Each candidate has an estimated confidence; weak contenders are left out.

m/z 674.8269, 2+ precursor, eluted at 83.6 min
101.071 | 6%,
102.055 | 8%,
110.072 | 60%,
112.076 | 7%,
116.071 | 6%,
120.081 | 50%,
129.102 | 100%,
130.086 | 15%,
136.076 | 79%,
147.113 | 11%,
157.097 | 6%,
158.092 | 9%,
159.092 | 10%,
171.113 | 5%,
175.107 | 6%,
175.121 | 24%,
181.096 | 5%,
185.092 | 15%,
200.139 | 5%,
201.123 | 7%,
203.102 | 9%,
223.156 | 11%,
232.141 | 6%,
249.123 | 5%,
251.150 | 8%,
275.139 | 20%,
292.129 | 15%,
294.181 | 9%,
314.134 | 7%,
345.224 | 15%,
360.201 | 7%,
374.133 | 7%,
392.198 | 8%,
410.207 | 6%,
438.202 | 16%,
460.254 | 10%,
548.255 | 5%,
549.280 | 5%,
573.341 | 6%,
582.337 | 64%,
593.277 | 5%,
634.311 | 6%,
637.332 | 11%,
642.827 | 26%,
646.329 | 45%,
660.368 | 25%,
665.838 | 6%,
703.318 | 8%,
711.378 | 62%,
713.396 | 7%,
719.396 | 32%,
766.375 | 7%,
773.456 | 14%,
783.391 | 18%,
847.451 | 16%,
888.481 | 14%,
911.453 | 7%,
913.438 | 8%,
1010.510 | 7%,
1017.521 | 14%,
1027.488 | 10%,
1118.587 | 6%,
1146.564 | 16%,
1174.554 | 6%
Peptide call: [Formyl]-VFYQHPNLM[Oxidation]R - fairly confident
Chemical formula: C61H89N17O16S
Theoretical neutral mass: 1347.6394 Da
Mass error: -0.1 ppm
Explained intensity: 52%
Bond coverage: 7 of 9
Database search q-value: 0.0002
Precursor neutral mass: 1347.639 Da
Fragment matches:
- imm. Y, 136.076
- y5-CH4SO, 582.337
- imm. H, 110.072
- imm. F, 120.081
- y5, 646.329
- y6-CH4SO, 719.396
- precursor-CH4SO++, 642.827
- y1, 175.121
- b2, 275.139
- y6, 783.391
- b3, 438.202
- y7-CH4SO, 847.451
- b8, 1027.488
- y1-NH3, 158.092
- b5, 703.318
- y6++, 392.198
- y6-CH4SO++, 360.201
- y8-CH4SO, 1010.510
- y6-NH3, 766.375
- y7, 911.453
- a3, 410.207
- imm. Q, 101.071
- b9, 1174.554
- b4-H2O, 548.255
- y4, 549.280

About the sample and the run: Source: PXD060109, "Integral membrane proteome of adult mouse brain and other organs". The specimen is from Mus musculus. The sample: genotype: wild type; material: skeletal muscle; extract: integral membrane fraction (carbonate-extracted); time: adult. Peptides were produced with trypsin as the protease.